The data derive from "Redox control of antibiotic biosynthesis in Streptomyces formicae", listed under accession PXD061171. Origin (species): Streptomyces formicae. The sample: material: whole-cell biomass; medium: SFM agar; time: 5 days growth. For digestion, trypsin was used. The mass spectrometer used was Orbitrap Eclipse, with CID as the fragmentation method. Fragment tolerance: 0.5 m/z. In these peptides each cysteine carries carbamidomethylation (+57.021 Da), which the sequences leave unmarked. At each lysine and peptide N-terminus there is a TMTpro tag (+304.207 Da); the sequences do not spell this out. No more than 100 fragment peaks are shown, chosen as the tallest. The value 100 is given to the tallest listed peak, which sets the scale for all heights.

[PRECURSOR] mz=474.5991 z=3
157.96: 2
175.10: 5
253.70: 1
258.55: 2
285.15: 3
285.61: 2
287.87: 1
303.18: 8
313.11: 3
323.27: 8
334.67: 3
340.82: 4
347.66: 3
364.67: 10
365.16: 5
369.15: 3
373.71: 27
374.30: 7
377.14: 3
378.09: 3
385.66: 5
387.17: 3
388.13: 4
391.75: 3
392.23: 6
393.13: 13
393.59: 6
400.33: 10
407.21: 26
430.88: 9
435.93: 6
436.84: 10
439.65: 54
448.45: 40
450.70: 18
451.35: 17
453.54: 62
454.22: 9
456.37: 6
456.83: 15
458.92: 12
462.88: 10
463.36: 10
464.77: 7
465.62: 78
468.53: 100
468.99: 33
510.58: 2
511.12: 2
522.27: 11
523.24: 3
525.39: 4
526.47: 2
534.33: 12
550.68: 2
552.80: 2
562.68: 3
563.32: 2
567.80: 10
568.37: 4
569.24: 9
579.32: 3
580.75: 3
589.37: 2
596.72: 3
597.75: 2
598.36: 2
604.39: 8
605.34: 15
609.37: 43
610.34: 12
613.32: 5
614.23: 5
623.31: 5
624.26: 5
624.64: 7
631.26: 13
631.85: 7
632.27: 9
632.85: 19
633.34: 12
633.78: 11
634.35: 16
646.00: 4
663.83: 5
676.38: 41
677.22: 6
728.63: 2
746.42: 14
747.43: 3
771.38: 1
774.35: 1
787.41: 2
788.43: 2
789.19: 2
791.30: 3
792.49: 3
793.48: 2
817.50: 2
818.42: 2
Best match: TQAAHSAYLR (prob. 99%)
Formula: C56[13C]7H101N17[15N]2O18
Precursor error: +0.5 ppm
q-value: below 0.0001
Protein match: Tricorn protease homolog (KY5_2665c, A0A291Q885)
Location: 2-11
Organism: Streptomyces formicae
Order taken from the database: T1-Q2
Fragment annotation: prec-H2O 3+ 468.53; y5 609.37; b4 676.38; y6 2+ 373.71; b5 2+ 407.21; b6 2+ 450.70; y3 451.35; b3 605.34; y6 746.42; y5 iso1 610.34; b2 534.33; y4 522.27; b8 2+ 567.80; y6-H2O 2+ 364.67; y7-H2O 2+ 400.33; b4 iso1 677.22; y1 175.10; y4 iso1 523.24; y6 iso1 747.43; y7 817.50